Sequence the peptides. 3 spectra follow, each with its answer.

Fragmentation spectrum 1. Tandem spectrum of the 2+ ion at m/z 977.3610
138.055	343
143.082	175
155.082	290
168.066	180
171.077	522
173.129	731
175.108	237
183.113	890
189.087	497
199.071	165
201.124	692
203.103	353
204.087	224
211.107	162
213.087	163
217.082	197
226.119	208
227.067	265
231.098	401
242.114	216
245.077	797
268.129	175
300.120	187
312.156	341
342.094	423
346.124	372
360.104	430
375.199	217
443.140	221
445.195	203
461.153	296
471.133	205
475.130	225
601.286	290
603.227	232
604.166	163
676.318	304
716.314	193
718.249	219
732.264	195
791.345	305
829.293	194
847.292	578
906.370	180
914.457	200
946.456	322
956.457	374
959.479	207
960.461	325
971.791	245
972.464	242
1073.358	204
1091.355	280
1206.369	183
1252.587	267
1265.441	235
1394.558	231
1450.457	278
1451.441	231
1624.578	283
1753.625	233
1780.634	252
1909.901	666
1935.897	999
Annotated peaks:
  175.108 y2 +VG
  676.318 y6
  791.345 y7 +D
  906.370 y8 +D
  1624.578 y14
  1753.625 y15 +E
  201.124 b2 +VT
  445.195 b4 +ED
  183.113 b2-H2O
  312.156 b3-H2O
  173.129 a2
  342.094 internal-EDD-H2O
  346.124 internal-TED
  360.104 internal-EDD
  461.153 internal-TEDD
  475.130 internal-DDED
Peptide call: VTEDDEDEDDDKEDEVG
ID confidence: 99%
Calculated mass: 1952.7131 Da; Cleavages seen: 7 of 16; Protein match: Testican-1 (SPOCK1, Q08629); Organism: Homo sapiens; Order not fixed by the main ion series: V1-T2, D5-D9, K12-E15, V16-G17

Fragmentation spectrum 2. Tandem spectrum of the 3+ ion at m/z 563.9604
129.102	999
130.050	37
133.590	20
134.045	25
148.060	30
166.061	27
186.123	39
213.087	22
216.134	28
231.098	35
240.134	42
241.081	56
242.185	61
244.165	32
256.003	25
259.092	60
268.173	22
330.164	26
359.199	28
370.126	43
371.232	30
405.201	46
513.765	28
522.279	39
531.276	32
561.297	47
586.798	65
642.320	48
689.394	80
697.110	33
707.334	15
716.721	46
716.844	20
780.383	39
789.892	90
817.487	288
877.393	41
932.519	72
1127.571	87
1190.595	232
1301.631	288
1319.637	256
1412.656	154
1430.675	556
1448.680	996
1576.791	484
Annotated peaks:
  148.060 y1 +E
  405.201 y3 +KE
  561.297 y4 +R
  689.394 y5 +K
  817.487 y6 +K
  932.519 y7 +D
  531.276 y8 2+ +E
  1190.595 y9 +E
  1319.637 y10 +E
  1448.680 y11 +E
  1576.791 y12 +K
  242.185 b2 +LK
  371.232 b3 +E
  130.050 y1-H2O
  259.092 y2-H2O
  522.279 y8-H2O 2+
  586.798 y9-H2O 2+
  1301.631 y10-H2O
  1430.675 y11-H2O
  780.383 y12-NH3 2+
Peptide call: LKEEEEDKKRKEE
ID confidence: 99%
Calculated mass: 1688.8581 Da; Cleavages seen: 11 of 12; Protein match: Calreticulin (CALR, P27797); Organism: Homo sapiens; Order not fixed by the main ion series: K11-E12

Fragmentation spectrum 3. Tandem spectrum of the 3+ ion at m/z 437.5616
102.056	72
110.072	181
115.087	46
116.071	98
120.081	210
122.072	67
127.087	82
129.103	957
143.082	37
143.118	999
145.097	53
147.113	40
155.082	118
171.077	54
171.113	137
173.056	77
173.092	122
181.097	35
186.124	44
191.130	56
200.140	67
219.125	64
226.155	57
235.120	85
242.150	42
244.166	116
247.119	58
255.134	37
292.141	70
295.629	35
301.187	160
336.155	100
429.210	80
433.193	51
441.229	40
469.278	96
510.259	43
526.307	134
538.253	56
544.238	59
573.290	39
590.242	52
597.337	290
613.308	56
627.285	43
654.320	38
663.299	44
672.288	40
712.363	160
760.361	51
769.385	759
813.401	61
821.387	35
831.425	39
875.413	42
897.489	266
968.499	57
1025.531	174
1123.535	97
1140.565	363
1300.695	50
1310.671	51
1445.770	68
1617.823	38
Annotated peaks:
  147.113 y1 +K
  244.166 y2 +P
  301.187 y3 +G
  469.278 y5 +PA
  597.337 y7 +AG
  712.363 y8 +D
  769.385 y9 +G
  1025.531 y12 +GAK
  1140.565 y13 +D
  171.113 b2 +GL
  129.103 y1-H2O
  226.155 y2-H2O
  1123.535 y13-NH3
  143.118 a2
  1310.671 parent
  127.087 internal-GP-CO
  155.082 internal-GP
  173.056 internal-DG
  186.124 internal-KG
  200.140 internal-AK
Peptide call: GLDGAKGDAGPAGPK
ID confidence: 99%
Calculated mass: 1309.6626 Da; Cleavages seen: 9 of 14; Protein match: Collagen alpha-1(I) chain (COL1A1, P02452); Organism: Homo sapiens; Order not fixed by the main ion series: G1-L2, G4-K6, A9-G10, P11-A12

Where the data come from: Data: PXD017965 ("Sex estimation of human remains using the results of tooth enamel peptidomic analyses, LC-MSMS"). The material is from Homo sapiens. Enamel etched with 1.5 M HCl (three 4-min or one 10-min incubation), dried, desalted on SDB-XC StageTips; nanoLC on 50 cm C18 column, Q Exactive Plus, data-dependent HCD MS/MS. Data were acquired on peptides that had not been treated with a protease.